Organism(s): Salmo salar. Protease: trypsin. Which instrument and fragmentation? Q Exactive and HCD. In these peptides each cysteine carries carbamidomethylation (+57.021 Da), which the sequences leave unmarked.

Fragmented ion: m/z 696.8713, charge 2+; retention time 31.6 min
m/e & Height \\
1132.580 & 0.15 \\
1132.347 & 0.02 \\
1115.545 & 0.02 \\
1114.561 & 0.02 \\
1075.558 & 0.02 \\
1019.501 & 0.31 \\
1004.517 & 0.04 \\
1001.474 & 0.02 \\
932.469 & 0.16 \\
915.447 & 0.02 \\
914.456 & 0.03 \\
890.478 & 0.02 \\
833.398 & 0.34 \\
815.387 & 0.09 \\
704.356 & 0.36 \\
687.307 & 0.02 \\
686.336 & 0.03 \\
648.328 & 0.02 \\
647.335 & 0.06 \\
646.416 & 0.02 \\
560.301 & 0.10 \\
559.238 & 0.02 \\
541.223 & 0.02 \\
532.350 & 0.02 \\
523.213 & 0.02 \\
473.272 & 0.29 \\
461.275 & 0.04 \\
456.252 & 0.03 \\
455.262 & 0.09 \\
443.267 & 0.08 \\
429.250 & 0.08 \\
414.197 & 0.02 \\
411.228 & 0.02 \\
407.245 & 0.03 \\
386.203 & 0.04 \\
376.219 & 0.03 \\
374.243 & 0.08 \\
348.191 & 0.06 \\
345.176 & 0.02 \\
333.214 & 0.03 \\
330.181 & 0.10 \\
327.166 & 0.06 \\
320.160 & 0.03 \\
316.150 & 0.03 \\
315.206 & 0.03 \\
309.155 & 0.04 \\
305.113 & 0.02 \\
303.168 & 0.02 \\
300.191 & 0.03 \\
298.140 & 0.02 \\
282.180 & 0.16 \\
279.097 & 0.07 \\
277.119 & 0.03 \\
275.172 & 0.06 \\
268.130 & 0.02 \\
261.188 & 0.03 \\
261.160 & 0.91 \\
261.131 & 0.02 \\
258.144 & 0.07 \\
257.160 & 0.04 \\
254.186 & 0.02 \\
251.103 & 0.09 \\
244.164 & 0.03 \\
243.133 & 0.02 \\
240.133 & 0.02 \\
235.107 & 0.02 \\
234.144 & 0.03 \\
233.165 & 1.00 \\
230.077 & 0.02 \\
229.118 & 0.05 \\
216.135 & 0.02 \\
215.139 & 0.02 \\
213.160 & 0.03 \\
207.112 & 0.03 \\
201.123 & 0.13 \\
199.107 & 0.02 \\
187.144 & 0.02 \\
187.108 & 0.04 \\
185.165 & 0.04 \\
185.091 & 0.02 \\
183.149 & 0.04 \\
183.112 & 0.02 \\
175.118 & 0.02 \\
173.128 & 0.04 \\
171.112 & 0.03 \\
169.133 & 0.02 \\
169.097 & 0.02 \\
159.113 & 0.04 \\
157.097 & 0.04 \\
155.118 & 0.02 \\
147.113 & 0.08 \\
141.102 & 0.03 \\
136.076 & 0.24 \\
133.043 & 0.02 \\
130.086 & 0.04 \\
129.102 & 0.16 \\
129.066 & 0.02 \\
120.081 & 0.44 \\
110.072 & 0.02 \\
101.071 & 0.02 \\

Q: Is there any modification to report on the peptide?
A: No, none to report.

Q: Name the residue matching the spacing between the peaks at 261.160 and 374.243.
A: With a residue mass of 113.084, leucine or isoleucine (L/I) matches the gap of 113.083.

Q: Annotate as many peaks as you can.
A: 147.113 = y1 +K | 275.172 = y2 +Q | 376.219 = y3 +T | 473.272 = y4 +P | 560.301 = y5 +S | 647.335 = y6 +S | 704.356 = y7 +G | 833.398 = y8 +E | 932.469 = y9 +V | 1019.501 = y10 +S | 1132.580 = y11 +L | 261.160 = b2 +LF | 374.243 = b3 +L | 461.275 = b4 +S | 129.102 = y1-H2O | 130.086 = y1-NH3 | 257.160 = y2-H2O | 258.144 = y2-NH3 | 455.262 = y4-H2O | 815.387 = y8-H2O | 914.456 = y9-H2O | 915.447 = y9-NH3 | 443.267 = b4-H2O | 233.165 = a2 | 159.113 = int SV-CO | 169.097 = int SV-H2O | 171.112 = int PT-CO | 173.128 = int LS-CO | 183.112 = int LS-H2O | 185.091 = int SP | 187.108 = int SV | 199.107 = int PT | 201.123 = int LS | 229.118 = int VE | 282.180 = int LSV-H2O | 298.140 = int SVE-H2O | 300.191 = int LSV | 309.155 = int PTQ-H2O | 316.150 = int SVE | 327.166 = int PTQ | 330.181 = int FLS-H2O | 348.191 = int FLS | 414.197 = int SPTQ | 101.071 = Q immonium | 120.081 = F immonium

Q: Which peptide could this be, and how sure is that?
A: LFLSVEGSSPTQK 0.99
Likely co-fragmented peptide: GVYANDELSIVSK (2+, m/z 697.86): 157.097 = b2 | 234.144 = y2 | 320.160 = b3 | 333.214 = y3 | 646.416 = y6 | 890.478 = y8 | 1075.558 = y10